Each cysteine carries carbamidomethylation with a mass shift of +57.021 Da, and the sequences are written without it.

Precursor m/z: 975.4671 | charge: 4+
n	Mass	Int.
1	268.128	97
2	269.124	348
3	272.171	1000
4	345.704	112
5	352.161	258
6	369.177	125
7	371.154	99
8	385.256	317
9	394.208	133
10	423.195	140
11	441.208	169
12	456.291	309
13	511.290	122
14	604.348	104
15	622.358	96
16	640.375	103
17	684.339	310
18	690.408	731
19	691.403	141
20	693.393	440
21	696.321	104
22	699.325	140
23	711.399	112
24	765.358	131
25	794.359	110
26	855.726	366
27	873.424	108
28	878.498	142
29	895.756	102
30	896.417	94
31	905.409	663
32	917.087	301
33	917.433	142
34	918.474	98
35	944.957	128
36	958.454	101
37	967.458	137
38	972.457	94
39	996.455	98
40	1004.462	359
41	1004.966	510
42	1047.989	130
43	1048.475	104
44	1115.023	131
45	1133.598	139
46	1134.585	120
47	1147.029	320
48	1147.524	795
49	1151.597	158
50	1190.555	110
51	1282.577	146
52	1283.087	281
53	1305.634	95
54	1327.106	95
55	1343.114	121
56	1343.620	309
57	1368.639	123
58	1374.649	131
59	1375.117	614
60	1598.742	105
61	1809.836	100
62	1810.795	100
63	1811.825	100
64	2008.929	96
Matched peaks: y2 (272.171); y3 (385.256); y4 (456.291); y6 (690.408); y6++ (345.704); y8 (918.474); y12 (1368.639); y17 (1809.836); y17++ (905.409); y19++ (1004.462); y20++ (1047.989); y22++ (1147.029); y23++ (1190.555); y25++ (1282.577); y27++ (1374.649); b7 (640.375); b8 (711.399); b13 (1151.597); y7-NH3++ (394.208); y17-H2O++ (896.417); y19-CH4SO++ (972.457); y22-CH4SO++ (1115.023); b7-H2O (622.358); b8-H2O (693.393); b13-H2O (1133.598); b13-NH3 (1134.585); int. PGN (269.124); int. PSPS (369.177); int. TPDG (371.154); int. PGNTA (441.208); y19++ iso1 (1004.966); y22++ iso1 (1147.524); y25++ iso1 (1283.087)
Best match: TVVGPSVAPGNTAPSPSSPTSPTPDGTASSEM[+15.9949]NNPHAIPR, 0.90
Monoisotopic mass: 3897.8439 Da
Precursor mass error: -1.2 ppm
Bond coverage: 15 of 39
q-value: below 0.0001
Protein: Protein numb homolog (Numb, Q9QZS3)
Measured neutral mass: 3897.839 Da
Residues whose order the peaks leave open: T1-V7, P9-A13, P14-S15, P16-S17, P19-T20, P22-T23, P24-A28, S29-M32, P35-H36, P39-R40

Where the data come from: Taxon: Mus musculus. Anti-Anks3 immunoprecipitation with Protein G magnetic beads; SDS-PAGE, 75 kDa band excised, in-gel reduction, alkylation and trypsin digestion; nanoACQUITY C18 nanoLC, Orbitrap HCD MS/MS, label-free quantitation, triplicate injections. Conditions of this sample: strain: Pkd1 flox/flox; Pax8rtTA; TetOCre; material: primary kidney cell culture; extract: anti-Anks3 immunoprecipitate, 75 kDa gel band. The proteins had been digested by trypsin. Instrument for these spectra: Q Exactive Plus.